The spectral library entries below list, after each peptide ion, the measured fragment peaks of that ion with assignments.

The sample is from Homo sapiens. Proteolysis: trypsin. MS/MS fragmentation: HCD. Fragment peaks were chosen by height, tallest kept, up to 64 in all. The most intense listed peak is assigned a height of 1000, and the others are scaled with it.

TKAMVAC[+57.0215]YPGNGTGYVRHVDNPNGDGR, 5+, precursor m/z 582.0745
{104.053, 47} [Imm-M]
{119.049, 55}
{127.087, 156} [int PG-CO]
{129.102, 165}
{133.043, 155} [Imm-C(cam)]
{136.076, 1000} [Imm-Y]
{155.082, 136} [int PG]
{171.113, 49} [int VA]
{175.090, 143} [int AM-CO]
{175.119, 44} [y1]
{203.085, 190} [int AM]
{203.121, 55}
{230.150, 43} [b2]
{232.076, 72} [int AC[+57.0215]]
{232.140, 327} [y2]
{269.124, 82} [int PGN]
{296.106, 98}
{302.152, 65} [int AMV]
{308.145, 115} [y6++]
{367.690, 46}
{404.189, 65} [y4]
{450.878, 58}
{452.222, 62}
{460.733, 90}
{466.278, 69}
{466.745, 74}
{467.241, 42}
{491.981, 64}
{518.231, 59} [y5]
{520.259, 55}
{524.782, 83}
{531.299, 52} [b5]
{570.299, 44}
{602.334, 93} [b6]
{606.315, 59}
{615.283, 80} [y6]
{627.304, 73}
{629.280, 81}
{655.311, 77} [b18+++]
{655.639, 187}
{661.313, 662} [y19+++]
{671.357, 63}
{684.326, 104}
{686.325, 69}
{715.668, 44} [y20+++]
{721.847, 106}
{729.325, 135} [y7]
{734.381, 53}
{762.364, 192} [b7]
{771.381, 97}
{778.371, 108} [y14++]
{824.382, 91}
{828.896, 48} [y15++]
{844.353, 43} [y8]
{857.406, 79} [y16++]
{875.898, 58}
{903.441, 46}
{914.428, 69} [y17++]
{920.460, 83}
{925.424, 51} [b8]
{932.483, 45}
{934.431, 52} [y18-NH3++]
{942.939, 157} [y18++]
{1048.552, 77}
Match probability: 0.99